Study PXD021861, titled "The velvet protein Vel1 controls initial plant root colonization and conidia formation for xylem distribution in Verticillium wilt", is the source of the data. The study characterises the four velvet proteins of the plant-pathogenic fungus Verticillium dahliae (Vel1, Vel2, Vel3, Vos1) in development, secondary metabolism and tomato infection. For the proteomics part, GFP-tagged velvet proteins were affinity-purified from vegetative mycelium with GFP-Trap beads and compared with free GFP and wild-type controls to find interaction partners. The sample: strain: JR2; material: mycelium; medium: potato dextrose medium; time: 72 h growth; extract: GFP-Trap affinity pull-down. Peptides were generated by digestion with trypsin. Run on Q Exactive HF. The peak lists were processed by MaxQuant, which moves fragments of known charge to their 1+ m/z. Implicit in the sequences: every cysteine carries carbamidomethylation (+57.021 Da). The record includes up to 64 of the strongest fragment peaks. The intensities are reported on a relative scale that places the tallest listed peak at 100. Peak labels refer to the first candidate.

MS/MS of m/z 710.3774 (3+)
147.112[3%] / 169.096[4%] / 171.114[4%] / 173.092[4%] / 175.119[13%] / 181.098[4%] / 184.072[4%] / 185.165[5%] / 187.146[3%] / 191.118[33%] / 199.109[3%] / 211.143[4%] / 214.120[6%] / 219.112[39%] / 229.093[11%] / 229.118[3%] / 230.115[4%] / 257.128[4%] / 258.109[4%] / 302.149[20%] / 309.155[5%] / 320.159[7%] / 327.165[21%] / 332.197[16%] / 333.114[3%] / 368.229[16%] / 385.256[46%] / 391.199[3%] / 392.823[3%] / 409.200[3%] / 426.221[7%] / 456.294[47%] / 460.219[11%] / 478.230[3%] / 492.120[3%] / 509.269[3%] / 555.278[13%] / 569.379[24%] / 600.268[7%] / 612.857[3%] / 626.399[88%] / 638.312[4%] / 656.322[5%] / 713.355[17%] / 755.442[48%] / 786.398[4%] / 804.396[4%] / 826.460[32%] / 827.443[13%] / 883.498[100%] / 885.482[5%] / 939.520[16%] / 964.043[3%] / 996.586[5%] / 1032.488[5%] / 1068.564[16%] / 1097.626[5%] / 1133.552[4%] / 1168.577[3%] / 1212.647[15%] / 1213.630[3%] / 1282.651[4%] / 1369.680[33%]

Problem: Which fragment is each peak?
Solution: 169.10 = internal AP; 171.11 = internal LG; 173.09 = b2; 175.12 = y1; 181.10 = internal PT-H2O; 191.12 = internal FA-CO; 199.11 = internal PT; 211.14 = internal PL; 219.11 = internal FA; 229.12 = internal LD; 230.12 = internal TQ; 258.11 = internal GAE; 302.15 = b3-H2O; 309.16 = internal PTQ-H2O; 320.16 = b3; 327.17 = internal PTQ; 368.23 = y3-NH3; 385.26 = y3; 391.20 = b4; 456.29 = y4; 460.22 = b5-H2O; 478.23 = b5; 555.28 = internal PTQLD; 569.38 = y5; 626.40 = y6; 656.32 = internal PTQLDT; 755.44 = y7; 804.40 = b8; 826.46 = y16 2+; 883.50 = y9; 996.59 = y10; 1032.49 = b10; 1097.63 = y11; 1133.55 = b11; 1212.65 = y12

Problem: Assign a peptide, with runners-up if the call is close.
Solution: ATFASPTQLDTLGAEGLAPLR
Estimated probability: 99%